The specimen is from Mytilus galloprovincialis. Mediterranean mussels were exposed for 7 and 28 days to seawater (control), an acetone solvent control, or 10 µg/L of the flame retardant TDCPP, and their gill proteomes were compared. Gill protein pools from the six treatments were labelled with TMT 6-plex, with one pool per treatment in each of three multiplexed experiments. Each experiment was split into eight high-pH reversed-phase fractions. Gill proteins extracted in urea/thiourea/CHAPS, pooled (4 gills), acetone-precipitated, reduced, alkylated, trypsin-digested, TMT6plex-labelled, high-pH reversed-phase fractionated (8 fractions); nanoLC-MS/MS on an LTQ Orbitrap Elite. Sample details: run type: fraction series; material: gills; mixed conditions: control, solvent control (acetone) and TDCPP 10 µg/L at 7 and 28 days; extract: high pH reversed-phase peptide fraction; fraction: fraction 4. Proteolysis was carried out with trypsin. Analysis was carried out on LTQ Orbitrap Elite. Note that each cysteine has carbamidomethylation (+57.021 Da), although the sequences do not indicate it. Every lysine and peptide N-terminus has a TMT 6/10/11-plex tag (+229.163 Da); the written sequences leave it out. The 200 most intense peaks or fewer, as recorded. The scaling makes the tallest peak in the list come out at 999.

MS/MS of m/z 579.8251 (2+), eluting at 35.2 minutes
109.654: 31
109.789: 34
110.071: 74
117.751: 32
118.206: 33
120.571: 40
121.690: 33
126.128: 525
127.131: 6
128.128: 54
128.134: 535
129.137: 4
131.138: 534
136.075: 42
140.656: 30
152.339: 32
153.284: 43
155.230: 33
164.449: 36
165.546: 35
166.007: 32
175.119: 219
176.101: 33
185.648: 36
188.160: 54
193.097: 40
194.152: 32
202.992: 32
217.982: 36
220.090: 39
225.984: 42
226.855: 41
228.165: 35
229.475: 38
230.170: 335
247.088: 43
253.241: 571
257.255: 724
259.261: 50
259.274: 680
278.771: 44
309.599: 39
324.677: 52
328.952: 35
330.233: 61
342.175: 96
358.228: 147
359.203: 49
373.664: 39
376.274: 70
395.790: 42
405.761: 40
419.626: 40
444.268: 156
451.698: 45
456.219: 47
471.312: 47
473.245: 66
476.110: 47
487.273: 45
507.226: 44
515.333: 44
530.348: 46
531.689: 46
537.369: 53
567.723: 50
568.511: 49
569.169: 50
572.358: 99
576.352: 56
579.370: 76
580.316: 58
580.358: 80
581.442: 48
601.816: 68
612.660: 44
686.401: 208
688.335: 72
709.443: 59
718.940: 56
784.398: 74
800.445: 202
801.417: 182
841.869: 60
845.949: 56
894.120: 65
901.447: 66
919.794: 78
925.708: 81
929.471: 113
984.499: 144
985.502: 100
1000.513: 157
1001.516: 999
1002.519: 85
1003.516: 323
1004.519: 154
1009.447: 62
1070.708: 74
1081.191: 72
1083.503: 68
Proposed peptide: QLTNNPSR (95%)
Share of listed intensity explained: 32%; Cleavages seen: 6 of 7; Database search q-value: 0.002; Taxon: Mytilus galloprovincialis
Fragment annotation:
tag reporter 126.128
tag reporter 127.131
tag reporter 128.128
tag reporter 128.134
tag reporter 129.137
tag reporter 131.138
y1 175.119
whole tag 230.170
a1 330.233
y3-NH3 342.175
b1 358.228
y3 359.203
y4-NH3 456.219
b2 471.312
y4 473.245
b3 572.358
b4 686.401
y6 688.335
y7-NH3 784.398
b5 800.445
y7 801.417